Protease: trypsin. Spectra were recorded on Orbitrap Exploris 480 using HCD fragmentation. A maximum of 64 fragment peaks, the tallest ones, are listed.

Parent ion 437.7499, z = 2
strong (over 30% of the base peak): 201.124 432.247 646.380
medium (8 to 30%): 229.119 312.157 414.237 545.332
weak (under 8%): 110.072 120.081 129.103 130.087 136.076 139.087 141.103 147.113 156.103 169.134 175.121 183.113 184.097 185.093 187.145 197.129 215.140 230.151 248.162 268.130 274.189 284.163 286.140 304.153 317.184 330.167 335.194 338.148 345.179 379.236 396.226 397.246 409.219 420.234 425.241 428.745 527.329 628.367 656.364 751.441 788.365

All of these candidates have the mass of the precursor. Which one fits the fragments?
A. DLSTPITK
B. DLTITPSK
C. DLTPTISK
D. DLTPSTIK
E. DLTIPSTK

Answer: E

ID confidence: very strong, 99%
Fragment ions: 129.10 [y1-H2O]; 130.09 [y1-NH3]; 147.11 [y1]; 185.09 [PS internal]; 187.15 [LT-CO internal]; 197.13 [LT-H2O internal]; 201.12 [a2]; 215.14 [LT internal]; 229.12 [b2]; 230.15 [y2-H2O]; 248.16 [y2]; 268.13 [PST-H2O internal]; 286.14 [PST internal]; 312.16 [b3-H2O]; 317.18 [y3-H2O]; 330.17 [b3]; 335.19 [y3]; 414.24 [y4-H2O]; 425.24 [b4-H2O]; 428.75 [precursor-H2O^2]; 432.25 [y4]; 545.33 [y5]; 628.37 [y6-H2O]; 646.38 [y6]